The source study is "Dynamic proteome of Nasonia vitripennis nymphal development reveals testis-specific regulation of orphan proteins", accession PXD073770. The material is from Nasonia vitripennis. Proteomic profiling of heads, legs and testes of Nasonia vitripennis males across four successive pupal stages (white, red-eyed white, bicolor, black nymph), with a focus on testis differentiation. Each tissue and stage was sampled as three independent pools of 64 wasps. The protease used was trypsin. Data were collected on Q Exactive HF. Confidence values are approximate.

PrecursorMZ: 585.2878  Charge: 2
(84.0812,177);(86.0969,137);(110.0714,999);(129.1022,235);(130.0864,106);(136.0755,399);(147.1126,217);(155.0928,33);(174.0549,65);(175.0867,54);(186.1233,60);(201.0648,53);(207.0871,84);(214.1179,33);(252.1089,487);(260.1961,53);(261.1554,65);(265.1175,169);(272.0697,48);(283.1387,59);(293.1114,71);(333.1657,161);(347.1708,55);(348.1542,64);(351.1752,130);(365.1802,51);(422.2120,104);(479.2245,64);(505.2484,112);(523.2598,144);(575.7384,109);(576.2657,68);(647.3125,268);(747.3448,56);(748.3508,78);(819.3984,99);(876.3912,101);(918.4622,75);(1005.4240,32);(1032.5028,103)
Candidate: HNVATPANW[Dioxidation]K
Probability: 90%
Monoisotopic mass: 1168.5625 Da | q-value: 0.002 | Protein match: 1-Cys peroxiredoxin (100117827, A0A7M7H1T5) | Location: 169-178 | Species: Nasonia vitripennis | Observed mass: 1168.561 Da | Order not shown by the fragments: P6-A7
Assigned peaks:
147.1126 → y1
365.1802 → y2
479.2245 → y3
647.3125 → y5
748.3508 → y6
819.3984 → y7
918.4622 → y8
1032.5028 → y9
252.1089 → b2
351.1752 → b3
422.2120 → b4
523.2598 → b5
129.1022 → y1-H2O
130.0864 → y1-NH3
347.1708 → y2-H2O
348.1542 → y2-NH3
333.1657 → b3-H2O
505.2484 → b5-H2O
186.1233 → int NV-CO
214.1179 → int NV
283.1387 → int PAN
84.0812 → Imm-K-NH3
110.0714 → Imm-H